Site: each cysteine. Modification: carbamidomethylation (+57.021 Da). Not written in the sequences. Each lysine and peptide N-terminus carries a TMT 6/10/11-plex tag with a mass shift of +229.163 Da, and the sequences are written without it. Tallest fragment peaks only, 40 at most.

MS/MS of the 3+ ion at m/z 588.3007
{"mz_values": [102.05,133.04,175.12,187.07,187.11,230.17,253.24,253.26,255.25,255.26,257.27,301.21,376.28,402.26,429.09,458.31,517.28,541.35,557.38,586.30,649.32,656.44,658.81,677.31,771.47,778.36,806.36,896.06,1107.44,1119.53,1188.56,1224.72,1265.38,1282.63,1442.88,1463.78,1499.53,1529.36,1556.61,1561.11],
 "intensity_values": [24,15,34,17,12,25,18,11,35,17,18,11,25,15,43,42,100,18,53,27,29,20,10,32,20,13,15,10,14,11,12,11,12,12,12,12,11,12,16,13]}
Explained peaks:
| m/z | ion |
|---|---|
| 175.12 | y1+ +R |
| 458.31 | y4+ +GLL |
| 557.38 | y5+ +V |
| 656.44 | y6+ +V |
| 771.47 | y7+ +D |
| 301.21 | b1+ +A |
| 402.26 | b2+ +T |
| 517.28 | b3+ +D |
| 677.31 | b4+ +C |
| 806.36 | b5+ +E |
| 1107.44 | b8+ +GED |
| 649.32 | a4+ |
| 778.36 | a5+ |
| 187.07 | EG internal |
| 102.05 | E immonium |
| 133.04 | C(cam) immonium |
| 230.17 | cleaved tag |
Assignment: ATDCEGEDVVGLLR - high, 99%
PTMs: only the fixed ones; Chemical formula: C70[13C]4H124N19[15N]O27S; Calculated monoisotopic mass: 1761.8770 Da; Precursor mass error: +1.9 ppm; Matched intensity: 56%; Cleavages seen: 10 of 13; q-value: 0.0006; Protein: hexokinase (A0A3Q2CRP7); Observed mass: 1761.880 Da; Order taken from the database: G6-E7, G11-L13

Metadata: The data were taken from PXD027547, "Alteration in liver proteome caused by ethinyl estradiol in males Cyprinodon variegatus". Sample origin: Cyprinodon variegatus. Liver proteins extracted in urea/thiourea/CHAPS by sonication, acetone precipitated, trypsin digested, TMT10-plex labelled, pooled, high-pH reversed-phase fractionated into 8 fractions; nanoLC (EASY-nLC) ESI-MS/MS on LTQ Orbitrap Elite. Experimental condition: run type: fraction series; material: liver; sex: male; TMT mix: 5 ethinyl estradiol 100 ng/L pools and 5 solvent control (DMSO) pools; time: 7 days exposure. The peptides come from proteins digested with trypsin. MS instrument: LTQ Orbitrap Elite.